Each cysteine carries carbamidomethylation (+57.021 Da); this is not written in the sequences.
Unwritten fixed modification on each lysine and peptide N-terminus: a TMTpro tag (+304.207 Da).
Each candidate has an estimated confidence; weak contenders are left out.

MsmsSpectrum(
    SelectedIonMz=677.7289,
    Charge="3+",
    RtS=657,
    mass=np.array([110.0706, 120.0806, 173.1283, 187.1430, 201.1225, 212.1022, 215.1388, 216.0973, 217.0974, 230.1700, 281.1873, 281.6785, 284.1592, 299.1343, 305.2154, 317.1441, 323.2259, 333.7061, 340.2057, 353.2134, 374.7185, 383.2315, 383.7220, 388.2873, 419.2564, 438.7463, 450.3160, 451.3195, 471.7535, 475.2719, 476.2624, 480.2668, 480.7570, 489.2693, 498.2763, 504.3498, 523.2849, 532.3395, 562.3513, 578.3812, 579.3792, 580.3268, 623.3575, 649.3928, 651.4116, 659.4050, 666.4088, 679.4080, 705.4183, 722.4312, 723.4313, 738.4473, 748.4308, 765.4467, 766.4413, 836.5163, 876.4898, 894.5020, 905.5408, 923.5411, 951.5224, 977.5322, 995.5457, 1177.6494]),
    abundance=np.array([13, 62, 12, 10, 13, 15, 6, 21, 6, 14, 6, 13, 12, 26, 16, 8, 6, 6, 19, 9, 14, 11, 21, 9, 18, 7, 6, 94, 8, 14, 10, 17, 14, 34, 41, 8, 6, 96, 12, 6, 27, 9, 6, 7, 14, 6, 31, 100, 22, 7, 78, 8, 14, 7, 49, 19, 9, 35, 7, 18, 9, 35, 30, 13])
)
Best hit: NLFSQTLSLGSQK, probability 0.99
Mods: only the fixed ones | Chemical formula: C78[13C]14H153N19[15N]4O27 | Precursor error: -0.4 ppm | Share of listed intensity explained: 72% | Bond coverage: 12 of 12 | From protein: NAD-dependent protein deacetylase sirtuin-2 (SIRT2, Q8IXJ6) | Organism: Homo sapiens | Order not shown by the fragments: none
Fragment ions: 120.0806 -> immonium F | 173.1283 -> LS-CO internal | 187.1430 -> TL-CO internal | 201.1225 -> LS internal | 215.1388 -> TL internal | 216.0973 -> SQ internal | 281.6785 -> y2-NH3++ | 299.1343 -> SQT-H2O internal | 305.2154 -> cleaved tag | 317.1441 -> SQT internal | 333.7061 -> y3++ | 353.2134 -> y4-H2O++ | 419.2564 -> b1 | 451.3195 -> y1 | 504.3498 -> a2 | 532.3395 -> b2 | 562.3513 -> y2-NH3 | 579.3792 -> y2 | 651.4116 -> a3 | 666.4088 -> y3 | 679.4080 -> b3 | 705.4183 -> y4-H2O | 723.4313 -> y4 | 738.4473 -> a4 | 748.4308 -> b4-H2O | 766.4413 -> b4 | 836.5163 -> y5 | 876.4898 -> b5-H2O | 894.5020 -> b5 | 905.5408 -> y6-H2O | 923.5411 -> y6 | 977.5322 -> b6-H2O | 995.5457 -> b6 | 1177.6494 -> b8-H2O

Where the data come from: The sample is from Homo sapiens. Conditions of this sample: run type: fraction series; material: spinal cord tissue; extract: high-pH reversed-phase peptide fraction; fraction: 43. Enzyme: trypsin. Instrument = Orbitrap Astral; fragmentation = HCD.